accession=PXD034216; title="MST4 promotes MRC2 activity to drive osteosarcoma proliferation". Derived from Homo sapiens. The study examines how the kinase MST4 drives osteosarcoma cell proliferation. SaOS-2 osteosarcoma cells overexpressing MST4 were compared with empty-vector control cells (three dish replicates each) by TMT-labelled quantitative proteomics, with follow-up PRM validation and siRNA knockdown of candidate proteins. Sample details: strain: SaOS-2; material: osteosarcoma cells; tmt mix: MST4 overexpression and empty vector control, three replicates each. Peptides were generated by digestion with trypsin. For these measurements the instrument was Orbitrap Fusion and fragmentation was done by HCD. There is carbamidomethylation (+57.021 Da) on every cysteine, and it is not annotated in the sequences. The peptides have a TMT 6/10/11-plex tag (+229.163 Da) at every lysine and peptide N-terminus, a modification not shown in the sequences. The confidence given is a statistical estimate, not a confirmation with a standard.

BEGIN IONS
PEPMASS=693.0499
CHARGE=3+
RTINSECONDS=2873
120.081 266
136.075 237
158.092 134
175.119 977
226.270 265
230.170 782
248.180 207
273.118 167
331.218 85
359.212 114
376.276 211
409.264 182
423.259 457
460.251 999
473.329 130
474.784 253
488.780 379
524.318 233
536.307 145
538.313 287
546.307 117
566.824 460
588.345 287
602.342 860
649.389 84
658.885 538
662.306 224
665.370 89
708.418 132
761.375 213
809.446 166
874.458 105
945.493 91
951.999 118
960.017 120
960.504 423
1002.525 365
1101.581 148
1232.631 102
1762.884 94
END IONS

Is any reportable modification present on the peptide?
No, none.

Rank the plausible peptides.
1. EKEMVGALVSDGLDR (0.99)

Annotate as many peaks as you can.
y1-NH3: 158.092
y1: 175.119
cleaved tag: 230.170
y2-NH3: 273.118
a1: 331.218
b1: 359.212
b3++: 423.259
y4: 460.251
b4++: 488.780
b5++: 538.313
b6++: 566.824
b7++: 602.342
b8++: 658.885
y6: 662.306
b9++: 708.418
y7: 761.375
b11++: 809.446
y8: 874.458
y9: 945.493
y10: 1002.525
y11: 1101.581
y12: 1232.631

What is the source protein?
Chromodomain-helicase-DNA-binding protein 3 (CHD3, Q12873), residues 1973 to 1987.

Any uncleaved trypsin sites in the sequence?
1; cleavage was missed after K2.

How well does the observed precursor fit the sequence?
Error -0.6 ppm vs. calculated m/z 693.0503.